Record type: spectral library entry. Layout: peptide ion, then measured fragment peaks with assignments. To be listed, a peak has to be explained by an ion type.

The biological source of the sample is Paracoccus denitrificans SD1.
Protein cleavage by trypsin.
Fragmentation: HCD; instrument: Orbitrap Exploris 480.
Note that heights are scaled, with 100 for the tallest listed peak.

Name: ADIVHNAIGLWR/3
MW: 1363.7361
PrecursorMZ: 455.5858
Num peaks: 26
110.07 50 immonium H
143.12 8 internal-IG-28
159.08 25 a2
159.09 11 immonium W
171.11 8 internal-IG
175.12 25 y1
187.07 18 b2
201.12 15 internal-DI-28
229.12 12 internal-DI
237.13 13 internal-VH
252.11 10 internal-HN
344.17 12 y2-17
350.22 7 internal-IVH
361.20 18 y2
474.28 8 y3
483.77 42 y8^2
531.30 100 y4
533.30 15 y9^2
589.84 8 y10^2
644.39 20 y5
647.36 12 y11^2
650.32 15 b6
715.42 13 y6
721.36 26 b7
829.47 40 y7
966.53 18 y8
How sure: 99%

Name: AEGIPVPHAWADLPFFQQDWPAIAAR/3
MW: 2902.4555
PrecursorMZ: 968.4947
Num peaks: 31
201.09 21 b2
217.13 15 internal-PF-28
245.13 18 internal-PF
246.15 11 y2
258.11 39 b3
276.13 13 internal-FQ
317.19 28 y3
343.20 39 a4
371.19 14 b4
401.21 6 b8^2
430.28 6 y4
501.31 7 y5
598.37 100 y6
648.31 7 internal-PFFQQ
678.30 13 internal-PHAWAD
763.34 11 internal-PFFQQD
773.89 13 y13^2
784.44 73 y7
872.46 7 b9
899.47 63 y8
1010.51 6 y9-17
1027.53 57 y9
1138.57 7 y10-17
1155.59 26 y10
1244.60 22 b12
1302.66 32 y11
1357.70 53 b13
1449.74 7 y12
1546.78 17 y13
1601.82 13 b15
1748.88 6 b16
How sure: 99%

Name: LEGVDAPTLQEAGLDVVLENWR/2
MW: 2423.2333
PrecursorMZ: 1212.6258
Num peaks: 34
175.12 9 y1
243.13 16 b2
300.15 22 b3
361.20 8 y2
440.25 12 internal-PTLQ
475.24 22 y3
496.24 8 b5-18
514.25 9 b5
557.29 12 a6
569.29 10 internal-PTLQE
585.29 12 b6
604.28 22 y4
640.33 9 internal-PTLQEA
717.37 40 y5
816.44 27 y6
896.47 8 b9
911.47 6 y16-18^2
915.50 24 y7
920.48 28 y16^2
956.00 8 y17^2
1024.53 8 b10
1030.53 28 y8
1143.61 10 y9
1200.64 49 y10
1271.67 47 y11
1400.72 46 y12
1511.75 14 y13-17
1528.78 45 y13
1641.86 17 y14
1742.91 11 y15
1822.94 10 y16-17
1839.96 100 y16
1911.00 14 y17
2026.04 15 y18
How sure: 99%

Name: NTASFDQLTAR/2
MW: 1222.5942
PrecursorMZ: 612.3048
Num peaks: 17
86.10 48 immonium L/I
88.04 7 immonium D
101.07 87 immonium Q
120.08 25 immonium F
175.12 29 y1
188.10 46 a2
198.09 24 b2-18
199.07 10 b2-17
216.10 95 b2
246.16 9 y2
269.12 21 b3-18
347.20 19 y3
588.34 43 y5
703.37 39 y6
850.45 46 y7
937.47 100 y8
1008.51 76 y9
How sure: 99%

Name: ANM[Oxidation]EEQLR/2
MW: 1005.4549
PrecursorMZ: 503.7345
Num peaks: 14
84.05 19 immonium E-18
86.10 100 immonium L/I
102.06 45 immonium E
112.09 12 immonium R-17
158.09 19 a2
169.06 38 b2-17
175.12 84 y1
186.09 25 b2
411.19 24 y6^2
416.26 38 y3
545.30 49 y4
674.35 75 y5
757.38 22 y6-64
821.38 53 y6
How sure: 99%